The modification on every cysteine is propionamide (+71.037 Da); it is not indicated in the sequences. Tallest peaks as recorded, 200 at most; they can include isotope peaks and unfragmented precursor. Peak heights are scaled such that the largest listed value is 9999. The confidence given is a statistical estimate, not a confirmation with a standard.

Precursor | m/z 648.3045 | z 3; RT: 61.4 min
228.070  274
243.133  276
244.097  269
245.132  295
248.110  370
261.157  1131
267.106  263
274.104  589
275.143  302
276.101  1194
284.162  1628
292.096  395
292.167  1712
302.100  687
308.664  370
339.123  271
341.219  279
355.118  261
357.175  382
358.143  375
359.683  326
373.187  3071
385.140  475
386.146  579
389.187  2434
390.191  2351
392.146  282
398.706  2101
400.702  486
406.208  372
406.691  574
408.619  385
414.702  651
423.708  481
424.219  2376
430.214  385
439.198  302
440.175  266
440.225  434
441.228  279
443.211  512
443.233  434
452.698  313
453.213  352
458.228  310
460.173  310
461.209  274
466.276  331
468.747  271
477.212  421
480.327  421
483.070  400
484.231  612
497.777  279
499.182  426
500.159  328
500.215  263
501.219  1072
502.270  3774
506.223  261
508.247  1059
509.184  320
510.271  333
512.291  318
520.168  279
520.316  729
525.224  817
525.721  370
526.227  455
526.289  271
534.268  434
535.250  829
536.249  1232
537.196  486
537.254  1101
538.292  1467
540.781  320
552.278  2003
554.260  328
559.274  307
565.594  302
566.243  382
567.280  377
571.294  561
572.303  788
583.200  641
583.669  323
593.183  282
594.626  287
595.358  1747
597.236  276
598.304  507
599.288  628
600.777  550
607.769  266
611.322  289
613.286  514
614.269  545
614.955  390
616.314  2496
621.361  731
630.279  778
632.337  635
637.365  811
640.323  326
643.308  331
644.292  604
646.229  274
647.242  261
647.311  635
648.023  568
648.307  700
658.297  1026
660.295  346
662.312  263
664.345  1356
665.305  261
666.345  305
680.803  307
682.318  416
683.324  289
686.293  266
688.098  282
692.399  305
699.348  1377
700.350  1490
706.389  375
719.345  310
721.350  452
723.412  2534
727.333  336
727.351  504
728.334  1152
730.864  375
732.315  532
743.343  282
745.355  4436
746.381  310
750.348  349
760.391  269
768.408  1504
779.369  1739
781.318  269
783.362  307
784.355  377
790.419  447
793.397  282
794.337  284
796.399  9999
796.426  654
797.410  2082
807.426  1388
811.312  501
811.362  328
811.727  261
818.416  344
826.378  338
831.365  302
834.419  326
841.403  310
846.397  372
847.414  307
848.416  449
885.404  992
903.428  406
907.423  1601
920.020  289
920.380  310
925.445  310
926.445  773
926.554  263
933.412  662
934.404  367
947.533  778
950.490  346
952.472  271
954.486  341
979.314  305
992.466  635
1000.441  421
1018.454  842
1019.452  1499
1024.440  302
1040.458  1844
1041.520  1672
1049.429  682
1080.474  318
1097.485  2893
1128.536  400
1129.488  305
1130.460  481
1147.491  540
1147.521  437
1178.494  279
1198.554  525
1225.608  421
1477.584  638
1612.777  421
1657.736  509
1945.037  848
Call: TCLLNETGDEPFQYKN
Assignment confidence: very high, 99%
Other contenders: nothing close
Modifications: only the fixed ones; Molecular formula: C84H127N21O30S; Calculated mass: 1941.8778 Da; Matched intensity: 43%; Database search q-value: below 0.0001; Source protein: Glutamine synthetase (GLUL, P15104); Protein's organism: Homo sapiens; Neutral mass: 1941.892 Da; Residues the ladder does not order: T1-C2, K15-N16
Explained peaks:
261.157  y2
424.219  y3
552.278  y4
699.348  y5
796.399  y6
398.706  y6^2
925.445  y7
1040.458  y8
1097.485  y9
1198.554  y10
276.101  b2
389.187  b3
502.270  b4
616.314  b5
745.355  b6
846.397  b7
903.428  b8
1018.454  b9
1147.491  b10
406.208  y3-H2O
534.268  y4-H2O
535.250  y4-NH3
682.318  y5-NH3
779.369  y6-NH3
907.423  y7-H2O
1080.474  y9-NH3
598.304  b5-H2O
599.288  b5-NH3
727.351  b6-H2O
728.334  b6-NH3
885.404  b8-H2O
1000.441  b9-H2O
1129.488  b10-H2O
1130.460  b10-NH3
248.110  a2
292.167  int(YK)
302.100  int(GDE)
341.219  int(LLN)
357.175  int(LNE)
373.187  int(PFQ)
439.198  int(FQY)
458.228  int(LNET)
536.249  int(PFQY)
664.345  int(PFQYK)
683.324  y5-NH3 M+1
Probable second peptide in the scan: ASDLTDAFVEVK (2+), giving b3 274.104, y5 621.361, y6 692.399, y7 807.426

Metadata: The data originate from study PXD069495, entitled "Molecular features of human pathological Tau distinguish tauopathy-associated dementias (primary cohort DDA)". The sample material stems from Homo sapiens. Recorded for this sample: material: cerebral cortex; clinical group: Alzheimer disease; extract: sarkosyl-insoluble fraction. Protease for the digest: trypsin. Analysis was carried out on timsTOF Pro.